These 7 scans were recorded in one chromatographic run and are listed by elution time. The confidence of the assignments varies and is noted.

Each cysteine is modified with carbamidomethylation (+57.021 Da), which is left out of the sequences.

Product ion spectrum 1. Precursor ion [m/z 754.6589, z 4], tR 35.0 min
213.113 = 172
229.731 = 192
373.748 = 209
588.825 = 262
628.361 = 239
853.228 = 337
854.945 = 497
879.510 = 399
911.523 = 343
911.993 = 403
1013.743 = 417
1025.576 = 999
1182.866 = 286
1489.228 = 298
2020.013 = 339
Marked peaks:
879.510	y8
854.945	y15++
911.523	b8
1025.576	b9 +N
628.361	y6-NH3
588.825	b11-NH3++
Best match: SVIIRNIDNPAIADIYTEHPHQVTVAK with an M+1 precursor
Estimated probability: 60%
Other contenders: none close

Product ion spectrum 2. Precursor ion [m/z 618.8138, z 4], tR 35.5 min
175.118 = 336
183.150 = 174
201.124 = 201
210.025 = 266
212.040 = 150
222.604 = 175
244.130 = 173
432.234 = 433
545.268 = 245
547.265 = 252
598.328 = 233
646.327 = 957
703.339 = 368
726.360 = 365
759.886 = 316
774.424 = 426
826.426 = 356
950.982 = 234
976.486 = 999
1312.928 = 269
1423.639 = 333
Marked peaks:
175.118	y1 +R
432.234	y3 +WA
547.265	y4 +D
646.327	y5 +V
774.424	y6 +K
976.486	y8 +SD
703.339	y13++
759.886	y14++ +L
726.360	b6
201.124	internal SI
244.130	internal DK
Best match: KSHLMEVQLN[Deamidated]GGSISDKVDWAR with an M+1 precursor
Estimated probability: 90%
Other contenders: none close
Backbone bonds with an ion: 9 of 21

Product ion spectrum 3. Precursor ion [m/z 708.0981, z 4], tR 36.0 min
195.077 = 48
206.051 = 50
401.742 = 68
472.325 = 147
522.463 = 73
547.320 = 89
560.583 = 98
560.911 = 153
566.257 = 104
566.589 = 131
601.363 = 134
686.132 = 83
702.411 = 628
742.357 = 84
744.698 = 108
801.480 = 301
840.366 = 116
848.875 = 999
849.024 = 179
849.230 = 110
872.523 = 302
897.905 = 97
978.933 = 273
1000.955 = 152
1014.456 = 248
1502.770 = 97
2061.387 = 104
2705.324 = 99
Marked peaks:
472.325	y4
601.363	y5 +E
702.411	y6 +T
801.480	y7 +V
872.523	y8 +A
848.875	b14++
566.257	b14+++
978.933	b16++ +PY
1014.456	b17++ +A
840.366	b14-NH3++
566.589	b14+++ M+1
Best match: KGYFEDRRPSANCDPYAVTEALIR with an M+1 precursor
Estimated probability: 90%
Other contenders: none close
Backbone bonds with an ion: 6 of 23

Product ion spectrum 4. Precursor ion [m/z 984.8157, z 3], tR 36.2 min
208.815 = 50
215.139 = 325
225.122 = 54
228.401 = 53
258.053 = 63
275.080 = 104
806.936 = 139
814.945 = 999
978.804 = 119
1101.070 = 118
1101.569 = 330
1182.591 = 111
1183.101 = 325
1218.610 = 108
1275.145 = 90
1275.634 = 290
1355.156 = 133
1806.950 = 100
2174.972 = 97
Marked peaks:
814.945	y13++
1101.070	y18++
1182.591	y19++ +Y
1275.145	y21++ +NA
1355.156	y22++ +C
225.122	b2-H2O
215.139	a2
978.804	precursor-NH3+++
275.080	internal CN
1101.569	y18++ M+1
1183.101	y19++ M+1
Best match: EICNAYTELNDPVRQRELFEQQAK with an M+1 precursor
Estimated probability: 55%
Other contenders: none close

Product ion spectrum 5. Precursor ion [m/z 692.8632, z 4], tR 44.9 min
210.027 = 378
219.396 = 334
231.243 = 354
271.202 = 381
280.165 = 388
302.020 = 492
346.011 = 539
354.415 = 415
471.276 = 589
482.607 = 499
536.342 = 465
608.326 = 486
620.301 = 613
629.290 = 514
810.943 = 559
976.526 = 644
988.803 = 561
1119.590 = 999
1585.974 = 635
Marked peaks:
620.301	y5
1119.590	y9
471.276	b4
608.326	b5 +H
Best match: RNTVHCPTVNLDKLWTLVSEQTR with an M+1 precursor
Estimated probability: 60%
Other contenders: none close

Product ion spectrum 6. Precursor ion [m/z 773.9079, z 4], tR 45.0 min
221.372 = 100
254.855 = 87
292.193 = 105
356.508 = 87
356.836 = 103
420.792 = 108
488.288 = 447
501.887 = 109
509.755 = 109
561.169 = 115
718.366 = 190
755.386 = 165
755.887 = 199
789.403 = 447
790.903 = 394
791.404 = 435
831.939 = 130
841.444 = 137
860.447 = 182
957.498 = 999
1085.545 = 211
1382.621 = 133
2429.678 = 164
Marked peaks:
718.366	y7
789.403	y8 +A
860.447	y9 +A
957.498	y10 +P
1085.545	y12 +GA
755.386	b13++
790.903	b14++ +A
831.939	b15-NH3++
755.887	b13++ M+1
791.404	b14++ M+1
Best match: KLESELPHSNFNIAVLNVGAPAAGMNAAVR with an M+2 precursor
Estimated probability: 30%
Other contenders: KLESELPHSNFNIAVLN[Deamidated]VGAPAAGMNAAVR with an M+1 precursor (15%); KLESELPHSN[Deamidated]FNIAVLNVGAPAAGMNAAVR with an M+1 precursor (5%)

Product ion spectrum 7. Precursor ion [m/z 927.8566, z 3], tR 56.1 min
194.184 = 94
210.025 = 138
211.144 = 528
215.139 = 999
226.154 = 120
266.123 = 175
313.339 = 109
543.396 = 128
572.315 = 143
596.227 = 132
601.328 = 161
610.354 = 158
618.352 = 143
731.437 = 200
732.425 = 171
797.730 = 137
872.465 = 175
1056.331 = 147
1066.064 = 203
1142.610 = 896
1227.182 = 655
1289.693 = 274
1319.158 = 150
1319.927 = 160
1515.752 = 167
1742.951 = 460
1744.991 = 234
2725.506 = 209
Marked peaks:
618.352	y6
731.437	y7 +L
1142.610	y11
1289.693	y12 +F
1742.951	y16
1227.182	y23++
215.139	b2 +TI
601.328	y6-NH3
211.144	internal IP
226.154	internal PK
610.354	internal PLISQA
Best match: TIIPLISQATPKVEFPADQLSALTAR with an M+1 precursor
Estimated probability: 90%
Other contenders: none close
Backbone bonds with an ion: 7 of 25

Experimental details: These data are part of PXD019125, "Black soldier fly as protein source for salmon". The specimen is from Salmo salar. Experimental condition: material: skin mucus; time: 7 weeks of feeding. Proteolysis: trypsin. Precursors were fragmented using HCD; instrument: Q Exactive.